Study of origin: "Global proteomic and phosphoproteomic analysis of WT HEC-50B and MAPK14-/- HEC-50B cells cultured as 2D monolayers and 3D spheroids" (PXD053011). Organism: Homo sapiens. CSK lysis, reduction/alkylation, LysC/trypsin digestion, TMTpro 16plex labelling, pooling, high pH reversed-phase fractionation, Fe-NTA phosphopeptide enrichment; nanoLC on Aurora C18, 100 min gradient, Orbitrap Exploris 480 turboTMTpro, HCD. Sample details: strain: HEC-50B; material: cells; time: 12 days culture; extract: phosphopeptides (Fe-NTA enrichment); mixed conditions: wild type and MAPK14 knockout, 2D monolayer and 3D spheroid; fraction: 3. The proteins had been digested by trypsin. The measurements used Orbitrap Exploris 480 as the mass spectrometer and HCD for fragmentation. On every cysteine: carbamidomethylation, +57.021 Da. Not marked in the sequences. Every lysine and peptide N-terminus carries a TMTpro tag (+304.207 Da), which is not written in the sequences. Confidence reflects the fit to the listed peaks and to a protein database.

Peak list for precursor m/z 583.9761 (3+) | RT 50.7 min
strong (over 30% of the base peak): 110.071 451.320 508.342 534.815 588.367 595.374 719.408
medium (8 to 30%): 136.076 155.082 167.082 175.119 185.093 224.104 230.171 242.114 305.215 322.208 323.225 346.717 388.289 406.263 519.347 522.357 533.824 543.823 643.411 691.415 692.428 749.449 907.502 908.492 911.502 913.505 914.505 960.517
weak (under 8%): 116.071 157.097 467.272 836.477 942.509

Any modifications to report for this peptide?
Yes, the following: phosphorylation on S3.

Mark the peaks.
ion	m/z
y(1) +K	451.320
y(2) +G	508.342
y(3) +S	595.374
y(4) +P	692.428
y(4)++	346.717
y(5) +G	749.449
y(6) +S	836.477
y(7)++ +P	467.272
b(1) +T	406.263
b(2) +L	519.347
b(3)-H3PO4	588.367
b(4)-H3PO4	719.408
b(7)-H3PO4	960.517
int(GP)	155.082
int(PS-CO)	157.097
int(PS-H2O)	167.082
int(PS)	185.093
int(PSG-H2O)	224.104
int(PSG)	242.114
tag ion	305.215

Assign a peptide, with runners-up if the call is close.
TLS(+79.97)MPSGPSGK
Estimated probability: 99%

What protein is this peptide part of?
Guanine nucleotide exchange factor subunit RIC1 (RIC1, Q4ADV7), residues 1035 to 1045.

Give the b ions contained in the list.
b1 and b2.

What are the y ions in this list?
y1, y2, y3, y4, y5, y6 and y7.